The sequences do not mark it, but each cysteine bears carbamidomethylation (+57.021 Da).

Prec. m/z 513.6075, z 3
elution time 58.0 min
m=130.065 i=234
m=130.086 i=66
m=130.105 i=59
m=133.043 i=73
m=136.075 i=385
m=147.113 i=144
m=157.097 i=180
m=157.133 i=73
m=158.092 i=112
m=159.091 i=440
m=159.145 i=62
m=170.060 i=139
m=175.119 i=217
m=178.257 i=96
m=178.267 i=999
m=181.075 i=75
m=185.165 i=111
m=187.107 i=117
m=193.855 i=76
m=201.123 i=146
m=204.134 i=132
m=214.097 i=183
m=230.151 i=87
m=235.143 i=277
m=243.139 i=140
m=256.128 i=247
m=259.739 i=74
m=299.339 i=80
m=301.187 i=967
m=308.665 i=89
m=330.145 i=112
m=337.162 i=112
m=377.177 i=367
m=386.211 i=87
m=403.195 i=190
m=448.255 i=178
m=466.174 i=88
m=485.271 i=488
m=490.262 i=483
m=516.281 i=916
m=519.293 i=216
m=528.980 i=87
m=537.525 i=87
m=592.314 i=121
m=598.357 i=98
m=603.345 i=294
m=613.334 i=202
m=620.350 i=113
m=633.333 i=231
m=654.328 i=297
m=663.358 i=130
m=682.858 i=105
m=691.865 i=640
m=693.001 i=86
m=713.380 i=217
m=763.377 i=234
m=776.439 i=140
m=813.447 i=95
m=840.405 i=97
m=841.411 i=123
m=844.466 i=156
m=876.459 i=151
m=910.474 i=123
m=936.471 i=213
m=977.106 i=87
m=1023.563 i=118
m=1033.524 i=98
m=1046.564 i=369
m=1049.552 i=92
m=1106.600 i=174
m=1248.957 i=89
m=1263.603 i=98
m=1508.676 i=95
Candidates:
- GVAGAHGLLCLLSDR	99%
Molecular formula: C65H111N21O20S | Share of listed intensity explained: 34% | Cleavages seen: 9 of 14 | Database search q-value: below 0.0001 | Protein match: Glyoxylate reductase/hydroxypyruvate reductase (GRHPR, A0A8I5NG42) | Position in protein: 48-62 | Order not shown by the fragments: G1-V2, A3-A5, G7-L8, S13-D14
Annotated peaks: [(133.043, "immonium C(cam)"), (157.097, "b2"), (158.092, "y1-NH3"), (175.119, "y1"), (337.162, "int. AGAH"), (377.177, "y3"), (490.262, "y4"), (516.281, "b11-H2O++"), (592.314, "y10++"), (603.345, "y5"), (663.358, "b8"), (682.858, "b14++"), (691.865, "y13++"), (763.377, "y6"), (776.439, "b9"), (876.459, "y7"), (936.471, "b10"), (1046.564, "y9"), (1049.552, "b11")]

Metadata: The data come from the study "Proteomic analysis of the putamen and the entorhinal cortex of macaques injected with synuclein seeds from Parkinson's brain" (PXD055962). Sample conditions: organism: Papio (baboon). Enzymatic digestion was performed using trypsin. These are HCD spectra acquired on Orbitrap Fusion Lumos.